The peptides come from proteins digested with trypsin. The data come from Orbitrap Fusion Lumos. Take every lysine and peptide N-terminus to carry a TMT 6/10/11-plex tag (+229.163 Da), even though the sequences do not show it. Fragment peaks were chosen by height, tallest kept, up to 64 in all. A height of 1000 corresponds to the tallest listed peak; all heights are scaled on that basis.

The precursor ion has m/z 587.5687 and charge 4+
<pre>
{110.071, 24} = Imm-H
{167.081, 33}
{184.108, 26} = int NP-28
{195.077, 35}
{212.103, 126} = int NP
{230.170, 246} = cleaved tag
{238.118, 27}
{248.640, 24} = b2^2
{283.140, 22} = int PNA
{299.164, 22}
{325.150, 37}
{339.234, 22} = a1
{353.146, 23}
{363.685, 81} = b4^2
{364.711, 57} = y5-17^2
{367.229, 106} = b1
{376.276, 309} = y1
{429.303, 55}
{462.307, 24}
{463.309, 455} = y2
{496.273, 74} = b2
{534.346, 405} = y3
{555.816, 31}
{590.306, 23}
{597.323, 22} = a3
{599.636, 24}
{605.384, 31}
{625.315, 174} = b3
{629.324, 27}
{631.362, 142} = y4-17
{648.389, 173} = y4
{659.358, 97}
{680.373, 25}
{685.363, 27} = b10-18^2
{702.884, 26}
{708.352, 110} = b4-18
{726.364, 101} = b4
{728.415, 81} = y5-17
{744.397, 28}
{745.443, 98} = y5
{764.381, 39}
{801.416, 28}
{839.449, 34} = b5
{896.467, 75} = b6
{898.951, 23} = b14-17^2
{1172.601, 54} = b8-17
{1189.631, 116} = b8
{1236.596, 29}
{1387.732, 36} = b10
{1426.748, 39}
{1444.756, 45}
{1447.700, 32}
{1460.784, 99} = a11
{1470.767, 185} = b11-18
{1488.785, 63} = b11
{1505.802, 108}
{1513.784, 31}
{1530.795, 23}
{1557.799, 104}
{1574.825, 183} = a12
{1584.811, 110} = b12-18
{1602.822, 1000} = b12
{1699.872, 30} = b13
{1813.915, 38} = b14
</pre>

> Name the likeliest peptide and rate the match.
HEETLGHRPTTNPNASK (confident, 99%)

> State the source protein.
Cysteine and glycine-rich protein 1 (CSRP1, A0A8I3P4V5), residues 236 to 252.

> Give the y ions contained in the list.
y1, y2, y3, y4 and y5.

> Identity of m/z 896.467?
m/z 896.467 is labelled b6, which refers to the first 6 residues (HEETLG), charge 1+.

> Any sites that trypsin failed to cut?
No missed sites.